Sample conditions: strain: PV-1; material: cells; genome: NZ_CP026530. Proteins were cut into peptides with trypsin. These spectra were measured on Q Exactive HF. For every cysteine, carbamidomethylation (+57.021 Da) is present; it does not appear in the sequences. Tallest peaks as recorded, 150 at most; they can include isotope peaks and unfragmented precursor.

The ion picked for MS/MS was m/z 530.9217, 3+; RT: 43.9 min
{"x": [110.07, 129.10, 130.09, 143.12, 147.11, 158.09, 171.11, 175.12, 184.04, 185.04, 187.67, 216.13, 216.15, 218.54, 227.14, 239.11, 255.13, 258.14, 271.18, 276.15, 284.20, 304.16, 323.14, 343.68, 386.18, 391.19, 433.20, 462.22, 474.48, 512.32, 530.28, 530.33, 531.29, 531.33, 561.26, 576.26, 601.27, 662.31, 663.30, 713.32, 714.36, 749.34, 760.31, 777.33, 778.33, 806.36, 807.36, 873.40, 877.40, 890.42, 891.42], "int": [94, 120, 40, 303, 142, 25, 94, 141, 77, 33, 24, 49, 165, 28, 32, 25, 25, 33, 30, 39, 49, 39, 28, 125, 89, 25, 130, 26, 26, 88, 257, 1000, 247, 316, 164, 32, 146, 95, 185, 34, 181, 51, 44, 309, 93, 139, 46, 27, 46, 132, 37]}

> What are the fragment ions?
m/z 175.12: y_1 +R
m/z 304.16: y_2 +E
m/z 433.20: y_3 +E
m/z 561.26: y_4 +Q
m/z 662.31: y_5 +T
m/z 749.34: y_6 +S
m/z 806.36: y_7 +G
m/z 877.40: y_8 +A
m/z 386.18: b_3 +TFH
m/z 601.27: b_6 +TGG
m/z 714.36: b_7 +I
m/z 158.09: y_1-NH3
m/z 323.14: y_5-NH3++
m/z 143.12: int(GI-CO)
m/z 171.11: int(GI)
m/z 239.11: int(HT)
m/z 110.07: immonium H
m/z 807.36: y_7 isotope

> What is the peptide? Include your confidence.
TFHTGGIAGSTQEER [confident, 99%]

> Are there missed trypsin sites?
No site was missed.

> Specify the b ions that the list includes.
b3, b6 and b7.

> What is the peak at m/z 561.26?
The signal at m/z 561.26 corresponds to y_4, namely the last 4 residues (QEER), charge 1+.